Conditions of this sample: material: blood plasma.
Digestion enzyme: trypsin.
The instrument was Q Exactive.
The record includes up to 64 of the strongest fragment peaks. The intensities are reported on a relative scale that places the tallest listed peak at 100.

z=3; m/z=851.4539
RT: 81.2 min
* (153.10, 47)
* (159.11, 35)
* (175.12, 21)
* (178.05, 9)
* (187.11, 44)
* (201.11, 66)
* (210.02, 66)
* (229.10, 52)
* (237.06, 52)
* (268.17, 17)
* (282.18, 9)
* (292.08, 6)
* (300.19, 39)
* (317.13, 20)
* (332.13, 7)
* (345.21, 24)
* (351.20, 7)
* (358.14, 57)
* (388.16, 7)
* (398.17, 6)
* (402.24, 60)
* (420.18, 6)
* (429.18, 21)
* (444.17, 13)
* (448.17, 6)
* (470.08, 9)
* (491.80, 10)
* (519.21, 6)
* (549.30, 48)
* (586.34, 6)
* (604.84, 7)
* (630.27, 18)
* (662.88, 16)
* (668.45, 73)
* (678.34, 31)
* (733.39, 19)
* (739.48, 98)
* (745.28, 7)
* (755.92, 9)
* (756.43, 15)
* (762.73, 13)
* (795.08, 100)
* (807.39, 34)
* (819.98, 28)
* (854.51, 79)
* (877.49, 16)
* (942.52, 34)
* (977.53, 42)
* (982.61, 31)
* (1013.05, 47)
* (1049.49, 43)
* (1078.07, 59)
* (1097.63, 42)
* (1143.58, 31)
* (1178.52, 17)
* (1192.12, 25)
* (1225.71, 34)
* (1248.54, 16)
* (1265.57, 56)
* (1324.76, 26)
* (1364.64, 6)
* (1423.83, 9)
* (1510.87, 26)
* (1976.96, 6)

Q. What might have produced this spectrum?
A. GLPMEAAEDKSVVQDKDAPLAVLR, probability 0.99

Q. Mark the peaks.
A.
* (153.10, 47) [b2-H2O]
* (159.11, 35) [n/a]
* (175.12, 21) [y1]
* (178.05, 9) [n/a]
* (187.11, 44) [n/a]
* (201.11, 66) [n/a]
* (210.02, 66) [n/a]
* (229.10, 52) [n/a]
* (237.06, 52) [n/a]
* (268.17, 17) [b3]
* (282.18, 9) [int. APL]
* (292.08, 6) [n/a]
* (300.19, 39) [n/a]
* (317.13, 20) [n/a]
* (332.13, 7) [int. MEA]
* (345.21, 24) [n/a]
* (351.20, 7) [n/a]
* (358.14, 57) [int. PME]
* (388.16, 7) [n/a]
* (398.17, 6) [n/a]
* (402.24, 60) [n/a]
* (420.18, 6) [n/a]
* (429.18, 21) [int. PMEA]
* (444.17, 13) [n/a]
* (448.17, 6) [n/a]
* (470.08, 9) [n/a]
* (491.80, 10) [y9^2]
* (519.21, 6) [n/a]
* (549.30, 48) [n/a]
* (586.34, 6) [n/a]
* (604.84, 7) [y11-NH3^2]
* (630.27, 18) [n/a]
* (662.88, 16) [y12^2]
* (668.45, 73) [y6]
* (678.34, 31) [n/a]
* (733.39, 19) [n/a]
* (739.48, 98) [y7]
* (745.28, 7) [n/a]
* (755.92, 9) [n/a]
* (756.43, 15) [n/a]
* (762.73, 13) [n/a]
* (795.08, 100) [n/a]
* (807.39, 34) [n/a]
* (819.98, 28) [y15^2]
* (854.51, 79) [y8]
* (877.49, 16) [y16^2]
* (942.52, 34) [n/a]
* (977.53, 42) [y18^2]
* (982.61, 31) [y9]
* (1013.05, 47) [y19^2]
* (1049.49, 43) [n/a]
* (1078.07, 59) [n/a]
* (1097.63, 42) [y10]
* (1143.58, 31) [n/a]
* (1178.52, 17) [n/a]
* (1192.12, 25) [n/a]
* (1225.71, 34) [n/a]
* (1248.54, 16) [n/a]
* (1265.57, 56) [n/a]
* (1324.76, 26) [y12]
* (1364.64, 6) [n/a]
* (1423.83, 9) [y13]
* (1510.87, 26) [y14]
* (1976.96, 6) [n/a]
Apparently also in the isolation window: SVIMC[+57.0215]GVAQEDVSENQEEFGPTK/3 at m/z 852.05, with b2 187.11, b3 300.19, y3 345.21, y4 402.24, y5 549.30, y6 678.34, y7 807.39, y9 1049.49, y11 1265.57, y12 1364.64